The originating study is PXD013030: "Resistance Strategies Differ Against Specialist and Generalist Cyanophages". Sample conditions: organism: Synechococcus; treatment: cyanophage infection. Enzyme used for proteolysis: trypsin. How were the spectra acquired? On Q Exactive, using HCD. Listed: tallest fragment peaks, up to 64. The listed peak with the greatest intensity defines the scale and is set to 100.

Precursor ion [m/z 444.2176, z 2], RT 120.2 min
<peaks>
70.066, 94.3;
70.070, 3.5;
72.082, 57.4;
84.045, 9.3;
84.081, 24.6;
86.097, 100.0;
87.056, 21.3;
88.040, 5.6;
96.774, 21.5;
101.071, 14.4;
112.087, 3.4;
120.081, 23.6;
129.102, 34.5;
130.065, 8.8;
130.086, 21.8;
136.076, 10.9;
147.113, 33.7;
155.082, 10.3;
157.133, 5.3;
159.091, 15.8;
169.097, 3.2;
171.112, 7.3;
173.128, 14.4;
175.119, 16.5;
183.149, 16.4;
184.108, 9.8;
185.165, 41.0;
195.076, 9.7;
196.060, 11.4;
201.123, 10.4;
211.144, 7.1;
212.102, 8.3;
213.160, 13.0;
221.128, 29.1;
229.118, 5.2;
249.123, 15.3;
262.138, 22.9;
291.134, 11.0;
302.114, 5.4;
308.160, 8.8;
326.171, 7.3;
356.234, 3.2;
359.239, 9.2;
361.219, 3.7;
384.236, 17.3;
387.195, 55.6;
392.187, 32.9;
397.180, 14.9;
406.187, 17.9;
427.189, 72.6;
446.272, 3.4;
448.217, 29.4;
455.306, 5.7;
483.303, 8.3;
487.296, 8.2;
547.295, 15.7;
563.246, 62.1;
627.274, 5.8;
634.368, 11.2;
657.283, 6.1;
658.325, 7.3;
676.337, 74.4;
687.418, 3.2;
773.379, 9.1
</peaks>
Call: NPLDWDK (0.99)
Modifications: none | Elemental formula: C40H58N10O13 | Calculated monoisotopic mass: 886.4185 Da | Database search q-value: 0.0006 | Observed mass: 886.421 Da | Order not shown by the fragments: none
Fragment assignments:
147.113,y1
262.138,y2
448.217,y3
563.246,y4
676.337,y5
773.379,y6
387.195,y6++
212.102,b2
129.102,y1-H2O
130.086,y1-NH3
658.325,y5-H2O
195.076,b2-NH3
308.160,b3-NH3
87.056,a1
184.108,a2
183.149,int PL-CO
201.123,int LD-CO
211.144,int PL
229.118,int LD
302.114,int DW
326.171,int PLD
627.274,int PLDWD
70.066,imm. P
84.081,imm. K-NH3
86.097,imm. L/I
88.040,imm. D
159.091,imm. W